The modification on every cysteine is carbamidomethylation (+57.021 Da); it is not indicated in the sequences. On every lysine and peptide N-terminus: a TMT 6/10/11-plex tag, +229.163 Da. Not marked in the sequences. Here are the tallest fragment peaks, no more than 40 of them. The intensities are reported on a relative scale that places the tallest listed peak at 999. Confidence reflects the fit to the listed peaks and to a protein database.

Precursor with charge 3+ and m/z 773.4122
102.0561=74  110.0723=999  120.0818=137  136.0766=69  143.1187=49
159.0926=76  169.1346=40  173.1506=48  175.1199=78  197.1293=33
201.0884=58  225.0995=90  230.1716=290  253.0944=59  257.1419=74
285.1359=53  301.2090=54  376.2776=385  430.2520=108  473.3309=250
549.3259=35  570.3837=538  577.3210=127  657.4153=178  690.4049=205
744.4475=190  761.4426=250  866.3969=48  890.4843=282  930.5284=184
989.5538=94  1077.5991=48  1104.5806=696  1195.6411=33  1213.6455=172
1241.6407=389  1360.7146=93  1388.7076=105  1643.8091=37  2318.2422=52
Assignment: AEFLAEVDHFWSSPPK
How sure: 0.99
Alternative assignments: none found
Modified residues: only the fixed ones | Chemical formula: C104[13C]8H162N22[15N]2O29 | Calculated mass: 2317.2149 Da | Mass error: -0.0 ppm | Explained intensity: 94% | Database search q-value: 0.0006 | Source protein: Adenine deaminase (H16_A1014, Q0KCW5) | Position in protein: 327-342 | Species: Cupriavidus necator | Measured neutral mass: 2317.215 Da
Fragment annotation:
110.0723	imm. H
1104.5806	b8
570.3837	y3
1241.6407	b9
376.2776	y1
230.1716	tag ion
890.4843	b6
761.4426	b5
473.3309	y2
690.4049	b4
744.4475	y5
930.5284	y6
657.4153	y4
1213.6455	a9
120.0818	imm. F
577.3210	b3
430.2520	b2
1388.7076	b10
989.5538	b7
1360.7146	a10
225.0995	internal-DH-28
159.0926	imm. W
257.1419	internal-HF-28
102.0561	imm. E
253.0944	internal-DH
201.0884	internal-AE
301.2090	b1
285.1359	internal-HF
2318.2422	parent
1077.5991	y7
1643.8091	b12-18
549.3259	a3

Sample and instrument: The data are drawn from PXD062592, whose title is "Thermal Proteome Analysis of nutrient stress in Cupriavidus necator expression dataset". The sample comes from Cupriavidus necator H16. Sample conditions: strain: H16; material: cells. Protease for the digest: trypsin. The data come from Q Exactive. Multiply charged fragments may be listed at their singly charged m/z, since the data were charge-deconvoluted.